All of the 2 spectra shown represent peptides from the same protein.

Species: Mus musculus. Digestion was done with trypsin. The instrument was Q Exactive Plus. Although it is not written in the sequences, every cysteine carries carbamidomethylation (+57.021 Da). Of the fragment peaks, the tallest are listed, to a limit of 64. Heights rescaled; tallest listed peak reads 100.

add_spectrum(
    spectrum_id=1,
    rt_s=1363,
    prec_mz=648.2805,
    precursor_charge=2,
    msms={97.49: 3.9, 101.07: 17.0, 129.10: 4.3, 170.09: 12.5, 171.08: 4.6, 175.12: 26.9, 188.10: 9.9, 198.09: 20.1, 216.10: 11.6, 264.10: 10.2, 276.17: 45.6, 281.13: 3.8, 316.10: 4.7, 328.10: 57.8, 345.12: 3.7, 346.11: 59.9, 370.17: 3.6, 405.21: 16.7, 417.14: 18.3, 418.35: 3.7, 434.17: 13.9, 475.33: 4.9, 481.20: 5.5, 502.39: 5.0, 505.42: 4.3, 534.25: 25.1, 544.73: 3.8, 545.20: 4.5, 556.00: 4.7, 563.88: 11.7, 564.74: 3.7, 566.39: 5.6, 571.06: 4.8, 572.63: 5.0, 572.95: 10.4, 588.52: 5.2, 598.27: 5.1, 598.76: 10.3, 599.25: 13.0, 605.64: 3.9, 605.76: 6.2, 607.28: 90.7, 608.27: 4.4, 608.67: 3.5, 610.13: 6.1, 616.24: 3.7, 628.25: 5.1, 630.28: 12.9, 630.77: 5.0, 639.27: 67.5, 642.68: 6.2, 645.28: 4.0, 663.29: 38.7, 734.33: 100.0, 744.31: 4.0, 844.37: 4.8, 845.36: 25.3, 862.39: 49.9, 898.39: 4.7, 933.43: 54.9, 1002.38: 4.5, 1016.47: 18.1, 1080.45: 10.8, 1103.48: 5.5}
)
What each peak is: 175.12 y(1) +R, 276.17 y(2) +T, 405.21 y(3) +E, 534.25 y(4) +E, 663.29 y(5) +E, 734.33 y(6) +A, 862.39 y(7) +Q, 933.43 y(8) +A, 1080.45 y(9) +M(ox), 216.10 b(2) +QS, 434.17 b(4) +M(ox)A, 645.28 y(5)-H2O, 844.37 y(7)-H2O, 845.36 y(7)-NH3, 1016.47 y(9)-CH4SO, 198.09 b(2)-H2O, 345.12 b(3)-H2O, 346.11 b(3)-NH3, 370.17 b(4)-CH4SO, 417.14 b(4)-NH3, 545.20 b(5)-NH3, 616.24 b(6)-NH3, 1002.38 b(9)-H2O, 101.07 a(1), 188.10 a(2), 639.27 parent-H2O++
Candidate: QSM(ox)AQAEEETR
Estimated probability: 99%

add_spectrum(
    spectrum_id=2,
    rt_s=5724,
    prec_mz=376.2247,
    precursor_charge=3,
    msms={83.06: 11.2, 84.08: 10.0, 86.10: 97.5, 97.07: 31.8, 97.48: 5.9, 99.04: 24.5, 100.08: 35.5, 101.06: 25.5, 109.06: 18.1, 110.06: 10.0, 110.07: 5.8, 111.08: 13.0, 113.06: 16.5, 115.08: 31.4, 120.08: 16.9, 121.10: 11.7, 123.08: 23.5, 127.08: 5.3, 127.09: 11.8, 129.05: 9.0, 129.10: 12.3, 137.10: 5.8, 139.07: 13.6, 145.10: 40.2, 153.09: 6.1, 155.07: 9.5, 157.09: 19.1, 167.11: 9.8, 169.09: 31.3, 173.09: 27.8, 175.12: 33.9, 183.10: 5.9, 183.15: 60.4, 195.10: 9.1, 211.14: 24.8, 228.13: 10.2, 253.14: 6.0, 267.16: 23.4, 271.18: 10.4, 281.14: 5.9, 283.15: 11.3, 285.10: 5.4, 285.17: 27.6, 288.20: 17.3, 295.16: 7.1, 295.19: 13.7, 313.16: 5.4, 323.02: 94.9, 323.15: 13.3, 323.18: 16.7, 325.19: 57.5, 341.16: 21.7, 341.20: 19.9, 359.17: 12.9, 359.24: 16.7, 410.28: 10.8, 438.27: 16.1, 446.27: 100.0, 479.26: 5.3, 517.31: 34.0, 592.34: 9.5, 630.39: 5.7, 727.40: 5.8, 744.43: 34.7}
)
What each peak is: 175.12 y(1) +R, 288.20 y(2) +I, 359.24 y(3) +A, 446.27 y(4) +S, 517.31 y(5) +A, 630.39 y(6) +L, 744.43 y(7) +N, 173.09 b(2) +AT, 271.18 y(2)-NH3, 727.40 y(7)-NH3, 479.26 b(5)-H2O, 592.34 b(6)-H2O, 145.10 a(2), 325.19 int. PIN, 438.27 int. PINL, 86.10 imm(L/I)
Candidate: ATPINLASAIR
Estimated probability: 99%

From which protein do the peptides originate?
RNA polymerase II elongation factor ELL (Ell, O08856).

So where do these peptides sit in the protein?
QSMAQAEEETR (132-142), ATPINLASAIR (179-189).

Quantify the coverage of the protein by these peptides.
22/602 residues (4%).